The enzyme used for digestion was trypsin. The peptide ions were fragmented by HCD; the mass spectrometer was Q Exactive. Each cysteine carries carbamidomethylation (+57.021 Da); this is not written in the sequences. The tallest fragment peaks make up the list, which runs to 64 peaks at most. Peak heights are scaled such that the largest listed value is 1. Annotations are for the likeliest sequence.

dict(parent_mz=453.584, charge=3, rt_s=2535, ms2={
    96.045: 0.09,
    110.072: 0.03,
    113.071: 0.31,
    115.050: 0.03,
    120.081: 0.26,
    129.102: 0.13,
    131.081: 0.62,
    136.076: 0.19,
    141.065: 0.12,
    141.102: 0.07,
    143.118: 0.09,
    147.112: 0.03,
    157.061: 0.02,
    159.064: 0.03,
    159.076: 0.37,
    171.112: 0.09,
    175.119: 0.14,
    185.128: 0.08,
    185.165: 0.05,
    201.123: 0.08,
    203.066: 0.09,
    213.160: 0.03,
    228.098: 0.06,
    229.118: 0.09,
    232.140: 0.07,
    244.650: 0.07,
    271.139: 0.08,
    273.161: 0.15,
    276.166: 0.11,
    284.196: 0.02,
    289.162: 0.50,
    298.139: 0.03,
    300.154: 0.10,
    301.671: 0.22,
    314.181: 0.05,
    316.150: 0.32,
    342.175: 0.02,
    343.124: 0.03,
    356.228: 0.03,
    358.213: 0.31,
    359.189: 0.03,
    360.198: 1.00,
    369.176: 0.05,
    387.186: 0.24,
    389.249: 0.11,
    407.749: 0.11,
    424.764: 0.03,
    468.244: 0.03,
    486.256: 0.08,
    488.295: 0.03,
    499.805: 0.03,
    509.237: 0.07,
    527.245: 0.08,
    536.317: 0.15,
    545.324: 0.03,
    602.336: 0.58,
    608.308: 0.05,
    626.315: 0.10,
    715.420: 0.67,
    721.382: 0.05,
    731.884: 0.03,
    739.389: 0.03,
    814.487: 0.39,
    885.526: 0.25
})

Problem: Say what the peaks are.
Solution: y1 (175.119), y2 (232.140), y3 (289.162), y4 (360.198), y5 (602.336), y5++ (301.671), y6 (715.420), y6++ (358.213), y7 (814.487), y7++ (407.749), y8 (885.526), y9++ (499.805), b2 (159.076), b2-H2O (141.065), b3-H2O (228.098), b4-H2O (343.124), b6-H2O (527.245), b7-H2O (626.315), a2 (131.081), int. GG (115.050), int. AV-CO (143.118), int. AV (171.112), int. LA (185.128), int. VL-CO (185.165), int. DL-CO (201.123), int. SD (203.066), int. VL (213.160), int. DL (229.118), int. LAV (284.196), int. SDL-H2O (298.139), int. DLA (300.154), int. K[+114.0429]A (314.181), int. SDL (316.150), int. LK[+114.0429] (356.228), int. SDLA (387.186)

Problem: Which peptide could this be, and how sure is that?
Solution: GTSDLAVLK[+114.0429]AGGR [firm]

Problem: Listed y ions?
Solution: y1, y2, y3, y4, y5, y6, y7, y8 and y9.

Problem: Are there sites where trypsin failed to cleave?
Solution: Missed sites: 0.